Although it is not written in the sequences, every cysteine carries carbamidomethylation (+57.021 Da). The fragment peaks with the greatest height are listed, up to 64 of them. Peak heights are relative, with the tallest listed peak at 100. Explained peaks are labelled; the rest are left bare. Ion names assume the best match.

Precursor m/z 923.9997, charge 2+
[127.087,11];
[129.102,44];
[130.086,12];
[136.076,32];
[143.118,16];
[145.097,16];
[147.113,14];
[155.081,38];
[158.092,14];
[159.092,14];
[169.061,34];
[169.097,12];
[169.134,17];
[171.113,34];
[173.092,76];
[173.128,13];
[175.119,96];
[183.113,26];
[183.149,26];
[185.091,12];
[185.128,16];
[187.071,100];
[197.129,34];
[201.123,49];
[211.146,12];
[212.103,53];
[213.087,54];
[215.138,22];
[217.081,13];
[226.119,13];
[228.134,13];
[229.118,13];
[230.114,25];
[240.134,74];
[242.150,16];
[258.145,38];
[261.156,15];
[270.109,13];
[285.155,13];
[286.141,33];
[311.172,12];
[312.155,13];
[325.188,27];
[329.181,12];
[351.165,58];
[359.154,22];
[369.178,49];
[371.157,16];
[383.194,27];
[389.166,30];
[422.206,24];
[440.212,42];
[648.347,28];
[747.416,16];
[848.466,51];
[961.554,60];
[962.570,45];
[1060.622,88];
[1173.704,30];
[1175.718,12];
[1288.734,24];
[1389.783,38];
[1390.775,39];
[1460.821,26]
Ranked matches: unassigned

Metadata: Conditions of this sample: organism: bioreactor microbial community (Methylocystis, Pseudoxanthomonas, Meiothermus); treatment: methane with selenate as electron acceptor. Proteins were proteolysed with trypsin. The mass spectrometer used was Q Exactive Plus, with HCD as the fragmentation method.